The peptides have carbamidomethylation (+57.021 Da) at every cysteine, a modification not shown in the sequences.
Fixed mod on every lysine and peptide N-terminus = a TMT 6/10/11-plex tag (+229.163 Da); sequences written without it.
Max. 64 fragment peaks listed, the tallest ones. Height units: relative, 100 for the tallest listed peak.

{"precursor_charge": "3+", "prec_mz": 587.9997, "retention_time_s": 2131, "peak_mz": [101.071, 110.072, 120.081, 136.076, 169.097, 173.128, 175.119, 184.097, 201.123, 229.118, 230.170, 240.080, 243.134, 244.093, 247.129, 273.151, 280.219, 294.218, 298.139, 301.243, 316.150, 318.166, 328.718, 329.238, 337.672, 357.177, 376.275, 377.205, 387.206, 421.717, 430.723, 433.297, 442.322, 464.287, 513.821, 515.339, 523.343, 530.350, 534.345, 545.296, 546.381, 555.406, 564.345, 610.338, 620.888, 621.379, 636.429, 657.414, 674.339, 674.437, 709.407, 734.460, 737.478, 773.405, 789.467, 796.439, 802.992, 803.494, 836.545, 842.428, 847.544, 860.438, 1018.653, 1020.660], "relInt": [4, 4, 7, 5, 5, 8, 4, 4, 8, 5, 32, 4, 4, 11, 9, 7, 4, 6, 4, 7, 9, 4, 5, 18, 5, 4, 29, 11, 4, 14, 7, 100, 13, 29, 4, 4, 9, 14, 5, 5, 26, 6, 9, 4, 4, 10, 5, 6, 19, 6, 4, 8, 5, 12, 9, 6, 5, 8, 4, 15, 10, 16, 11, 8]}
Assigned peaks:
- imm Q, 101.07
- cleaved tag, 230.17
- int(PAE), 298.14
- int(EVS), 316.15
- int(IDQ), 357.18
- y1, 376.28
- b1, 377.21
- y2, 433.30
- b3, 545.30
- y3, 546.38
- b4-CH4SO, 610.34
- y4-NH3, 657.41
- b4, 674.34
- y4, 674.44
- b5-CH4SO, 709.41
- b5, 773.41
- y5, 789.47
- b6-CH4SO, 796.44
- b6-H2O, 842.43
- b6, 860.44
Putative peptide: M[Oxidation]PAEVSIDQLGK (prob. 99%)
Elemental formula: C71[13C]8H134N16[15N]2O24S; Calculated monoisotopic mass: 1760.9748 Da; Mass error: +1.4 ppm; Bond coverage: 10 of 11; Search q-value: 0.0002; Species: Oceanidesulfovibrio marinus; Measured neutral mass: 1760.977 Da; Residues whose order the peaks leave open: P2-A3

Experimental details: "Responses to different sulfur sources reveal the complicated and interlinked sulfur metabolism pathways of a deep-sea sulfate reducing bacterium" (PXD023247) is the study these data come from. The sample was taken from Oceanidesulfovibrio marinus. Sample details: run type: fraction series; strain: CS1; material: cells. The digest was prepared with trypsin. Which instrument and fragmentation? Q Exactive Plus and HCD.